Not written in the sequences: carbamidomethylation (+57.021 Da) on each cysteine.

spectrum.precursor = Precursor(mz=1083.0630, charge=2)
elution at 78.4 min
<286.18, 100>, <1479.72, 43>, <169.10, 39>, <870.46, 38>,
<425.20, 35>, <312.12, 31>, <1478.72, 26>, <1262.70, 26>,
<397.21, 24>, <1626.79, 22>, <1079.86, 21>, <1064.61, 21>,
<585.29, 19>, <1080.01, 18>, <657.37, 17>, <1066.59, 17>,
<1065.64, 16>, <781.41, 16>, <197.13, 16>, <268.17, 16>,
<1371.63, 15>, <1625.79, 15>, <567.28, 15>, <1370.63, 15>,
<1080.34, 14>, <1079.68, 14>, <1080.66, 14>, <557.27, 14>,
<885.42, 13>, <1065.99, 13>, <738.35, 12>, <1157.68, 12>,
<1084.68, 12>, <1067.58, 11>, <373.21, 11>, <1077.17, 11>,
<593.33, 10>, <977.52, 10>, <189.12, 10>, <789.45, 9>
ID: GSTFYFSLPVPVPAVETSPAV
Chance of being right: 90%
Elemental formula: C103H153N21O30
Calculated monoisotopic mass: 2164.1092 Da
Precursor mass error: +1.0 ppm
Intensity explained: 35%
Bonds covered: 6 of 20
From protein: histidine kinase (slr1393, P73184)
Location: 954-974
Species: Synechocystis sp.
Order taken from the database: G1-L8, P9-V10, P11-V12, P13-T17, A20-V21
Peak annotations:
y(2) 189.12
y(3) 286.18
y(4) 373.21
y(9) 870.46
y(11) 1066.59
y(13) 1262.70
y(3)-H2O 268.17
y(6)-H2O 585.29
b(8)-H2O 885.42
int PAVE 397.21
int PVPAVE 593.33

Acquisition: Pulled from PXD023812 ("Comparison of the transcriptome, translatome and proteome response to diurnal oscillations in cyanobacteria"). Taxon: Synechocystis sp. PCC 6803 substr. GT-I. Experimental condition: strain: PCC 6803 substrain GT-I; material: cells; medium: BG-11; setting: turbidostat photobioreactor, artificial day-night light regime, 7% CO2. Proteins were digested with trypsin. The spectra come from Q Exactive HF, and fragmentation was by HCD.